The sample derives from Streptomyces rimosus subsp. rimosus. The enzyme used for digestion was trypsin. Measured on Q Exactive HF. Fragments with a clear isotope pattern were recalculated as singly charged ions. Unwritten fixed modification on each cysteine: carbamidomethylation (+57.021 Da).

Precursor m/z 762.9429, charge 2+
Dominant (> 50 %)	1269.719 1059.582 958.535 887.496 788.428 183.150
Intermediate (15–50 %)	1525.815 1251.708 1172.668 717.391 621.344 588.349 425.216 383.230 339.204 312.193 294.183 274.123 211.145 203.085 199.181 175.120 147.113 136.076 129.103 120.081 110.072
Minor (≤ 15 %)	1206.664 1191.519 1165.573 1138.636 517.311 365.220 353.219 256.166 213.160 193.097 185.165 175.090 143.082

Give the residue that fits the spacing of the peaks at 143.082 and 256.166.
With a residue mass of 113.084, leucine or isoleucine (L/I) matches the gap of 113.084.

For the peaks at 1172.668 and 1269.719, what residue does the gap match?
The spacing comes out at 97.051. That corresponds to proline (P), residue mass 97.053.

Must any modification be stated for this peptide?
Modifications to report: none.

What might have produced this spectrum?
AALPLTAVAEATGLAR
Posterior probability: 0.99

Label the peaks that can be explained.
* 175.12 = y1 +R
* 517.31 = y5
* 588.35 = y6 +A
* 717.39 = y7 +E
* 788.43 = y8 +A
* 887.50 = y9 +V
* 958.54 = y10 +A
* 1059.58 = y11 +T
* 1172.67 = y12 +L
* 1269.72 = y13 +P
* 143.08 = b2 +AA
* 256.17 = b3 +L
* 353.22 = b4 +P
* 1251.71 = y13-H2O
* 183.15 = internal LP-CO
* 211.15 = internal LP
* 294.18 = internal PLT-H2O
* 312.19 = internal PLT
* 383.23 = internal PLTA

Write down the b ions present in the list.
b2, b3 and b4.

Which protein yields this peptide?
Pca regulon regulatory protein (pcaR, A0ABY3YW14), residues 344 to 359.